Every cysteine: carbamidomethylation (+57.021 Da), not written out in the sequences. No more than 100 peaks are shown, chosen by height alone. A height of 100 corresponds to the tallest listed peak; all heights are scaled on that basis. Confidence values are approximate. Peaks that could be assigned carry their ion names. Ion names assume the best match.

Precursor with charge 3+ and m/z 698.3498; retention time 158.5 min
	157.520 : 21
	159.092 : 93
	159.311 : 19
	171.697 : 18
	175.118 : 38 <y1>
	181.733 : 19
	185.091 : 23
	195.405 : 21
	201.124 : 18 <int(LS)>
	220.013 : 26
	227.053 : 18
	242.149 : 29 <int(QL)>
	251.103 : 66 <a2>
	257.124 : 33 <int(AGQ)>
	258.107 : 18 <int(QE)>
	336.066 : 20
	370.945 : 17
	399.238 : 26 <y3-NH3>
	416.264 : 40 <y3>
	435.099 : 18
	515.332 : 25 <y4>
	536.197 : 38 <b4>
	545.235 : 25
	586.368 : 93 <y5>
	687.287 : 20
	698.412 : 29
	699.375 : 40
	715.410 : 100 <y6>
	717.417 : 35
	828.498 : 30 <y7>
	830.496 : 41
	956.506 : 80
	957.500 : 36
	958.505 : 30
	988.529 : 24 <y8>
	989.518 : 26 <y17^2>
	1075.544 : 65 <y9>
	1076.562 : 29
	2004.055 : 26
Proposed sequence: DYQEIAGQLSCLEAVLQR 0.99
Elemental formula: C89H145N25O31S
Error: +0.8 ppm
Share of listed intensity explained: 49%
Cleavages seen: 10 of 17
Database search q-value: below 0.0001
Observed mass: 2092.028 Da
Residues the ladder does not order: Y2-E4, I5-L9, L16-Q17

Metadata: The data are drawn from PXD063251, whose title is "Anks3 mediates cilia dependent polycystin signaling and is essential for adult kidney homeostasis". Organism(s): Mus musculus. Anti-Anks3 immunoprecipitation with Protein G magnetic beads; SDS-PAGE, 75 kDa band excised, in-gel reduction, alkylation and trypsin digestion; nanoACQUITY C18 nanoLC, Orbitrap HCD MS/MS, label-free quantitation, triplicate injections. Sample details: strain: Pkd1 flox/flox; Pax8rtTA; TetOCre; material: primary kidney cell culture; extract: anti-Anks3 immunoprecipitate, 75 kDa gel band. The proteins underwent trypsin digestion. Tandem mass spectra were obtained on Q Exactive Plus.